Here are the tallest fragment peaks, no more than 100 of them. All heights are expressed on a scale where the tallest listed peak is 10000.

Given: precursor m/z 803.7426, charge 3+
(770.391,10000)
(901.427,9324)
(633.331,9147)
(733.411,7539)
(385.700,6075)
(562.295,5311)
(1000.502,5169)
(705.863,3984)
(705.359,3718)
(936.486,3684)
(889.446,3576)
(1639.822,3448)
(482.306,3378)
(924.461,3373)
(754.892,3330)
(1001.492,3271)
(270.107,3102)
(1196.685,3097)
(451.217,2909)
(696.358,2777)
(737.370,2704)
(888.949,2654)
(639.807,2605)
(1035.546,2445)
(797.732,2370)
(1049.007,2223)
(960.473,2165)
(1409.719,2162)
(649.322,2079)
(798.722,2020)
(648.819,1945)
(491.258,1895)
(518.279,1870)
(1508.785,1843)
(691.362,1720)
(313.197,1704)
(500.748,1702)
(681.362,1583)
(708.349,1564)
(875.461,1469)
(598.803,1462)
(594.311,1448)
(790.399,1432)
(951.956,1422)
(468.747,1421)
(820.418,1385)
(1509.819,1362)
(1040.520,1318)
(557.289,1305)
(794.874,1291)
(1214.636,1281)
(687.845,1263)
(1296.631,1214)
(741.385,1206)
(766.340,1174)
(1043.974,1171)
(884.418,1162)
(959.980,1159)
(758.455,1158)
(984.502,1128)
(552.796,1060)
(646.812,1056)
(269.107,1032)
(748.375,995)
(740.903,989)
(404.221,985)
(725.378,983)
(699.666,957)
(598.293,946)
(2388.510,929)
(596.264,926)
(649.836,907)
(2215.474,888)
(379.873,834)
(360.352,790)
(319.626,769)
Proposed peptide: VGRPGPSLGDVC(cam)TLVMHAASASAR - high, 99%
Modified residues: carbamidomethylation on C12 | Formula: C100H169N33O32S2 | Mass error: +0.3 ppm | Residues the ladder does not order: V1-R3, P4-G9, A21-R24
Assignments:
* 269.107 = internal MH
* 313.197 = b3
* 385.700 = y8++
* 404.221 = y4
* 451.217 = y9++
* 468.747 = b10++
* 491.258 = y5
* 500.748 = y10++
* 518.279 = b11++
* 557.289 = y11++
* 562.295 = y6
* 598.293 = b12++
* 598.803 = y12-H2O++
* 633.331 = y7
* 639.807 = b13-H2O++
* 648.819 = b13++
* 649.322 = b13++ M+1
* 687.845 = y13++
* 696.358 = b14-H2O++
* 705.359 = b14++
* 705.863 = b14++ M+1
* 737.370 = y14++
* 754.892 = b15++
* 770.391 = y8
* 794.874 = y15++
* 797.732 = p-H2O+++
* 820.418 = b16++
* 884.418 = y9-NH3
* 888.949 = b17++
* 889.446 = b17++ M+1
* 901.427 = y9
* 924.461 = b18++
* 936.486 = b10
* 959.980 = b19++
* 960.473 = b19++ M+1
* 1000.502 = y10
* 1035.546 = b11
* 1040.520 = y21-NH3++
* 1049.007 = y21++
* 1214.636 = y12
* 1296.631 = b13
* 1409.719 = b14
* 1508.785 = b15
* 1639.822 = b16

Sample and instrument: Sample from Myxococcus xanthus. Conditions of this sample: material: cells; treatment: biotin 100 µM and cephalexin 35 µg/ml; time: 4 h; medium: 1% CTT liquid medium; extract: streptavidin enrichment of biotinylated proteins, on-bead tryptic digest. Proteolysis was carried out with trypsin. Data were collected with HCD fragmentation on Orbitrap Exploris 480.